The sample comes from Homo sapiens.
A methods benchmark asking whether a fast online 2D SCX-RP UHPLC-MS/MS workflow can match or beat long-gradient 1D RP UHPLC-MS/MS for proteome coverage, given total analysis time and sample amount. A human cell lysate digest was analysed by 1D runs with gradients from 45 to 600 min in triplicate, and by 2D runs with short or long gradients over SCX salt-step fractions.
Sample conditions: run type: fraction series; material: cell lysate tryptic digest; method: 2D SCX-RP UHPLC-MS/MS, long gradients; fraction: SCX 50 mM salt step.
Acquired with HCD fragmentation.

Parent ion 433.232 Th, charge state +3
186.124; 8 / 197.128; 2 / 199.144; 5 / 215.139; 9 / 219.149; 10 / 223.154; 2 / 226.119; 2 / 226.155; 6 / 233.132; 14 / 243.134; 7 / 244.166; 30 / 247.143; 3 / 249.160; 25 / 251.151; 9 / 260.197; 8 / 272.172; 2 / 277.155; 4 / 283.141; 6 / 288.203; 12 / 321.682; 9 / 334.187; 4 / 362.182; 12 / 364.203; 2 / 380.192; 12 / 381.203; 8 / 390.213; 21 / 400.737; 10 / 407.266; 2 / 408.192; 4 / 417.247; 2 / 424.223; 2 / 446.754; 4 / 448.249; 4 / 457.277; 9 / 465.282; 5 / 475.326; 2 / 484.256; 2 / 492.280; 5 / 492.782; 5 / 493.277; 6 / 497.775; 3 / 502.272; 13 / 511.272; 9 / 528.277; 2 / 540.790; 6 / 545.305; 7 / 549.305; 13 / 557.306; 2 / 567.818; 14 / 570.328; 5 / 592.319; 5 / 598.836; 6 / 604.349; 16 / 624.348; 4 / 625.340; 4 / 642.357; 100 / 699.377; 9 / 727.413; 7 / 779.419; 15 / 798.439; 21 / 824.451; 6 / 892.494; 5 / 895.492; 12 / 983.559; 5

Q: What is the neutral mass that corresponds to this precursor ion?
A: Computed: 1296.674 Da. Method: (m/z − 1.00728) × 3.

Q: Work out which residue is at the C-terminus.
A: Arginine (R)

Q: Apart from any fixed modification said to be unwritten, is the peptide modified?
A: Yes, this peptide has deamidation on Q3.

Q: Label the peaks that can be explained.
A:
y2: 288.203
y3: 417.247
y4: 545.305
y5: 642.357
y5^2: 321.682
y6: 779.419
y6^2: 390.213
y7: 892.494
y7^2: 446.754
y8^2: 511.272
y9^2: 567.818
b2: 277.155
y4-17: 528.277
y5-18: 624.348
y6-18^2: 381.203
y8-18^2: 502.272
a2: 249.160
int. LQ[Deamidated]-28: 215.139
int. IH-28: 223.154
int. PQ: 226.119
int. LQ[Deamidated]: 243.134
int. IH: 251.151
int. Q[Deamidated]IH: 380.192
int. LQ[Deamidated]IH: 493.277

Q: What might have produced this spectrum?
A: YLQ[Deamidated]IHPQELR
Match confidence: 0.99

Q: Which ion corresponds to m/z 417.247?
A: For m/z 417.247, the assignment is y3: the last 3 residues (ELR), charge 1+.

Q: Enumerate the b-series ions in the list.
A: b2.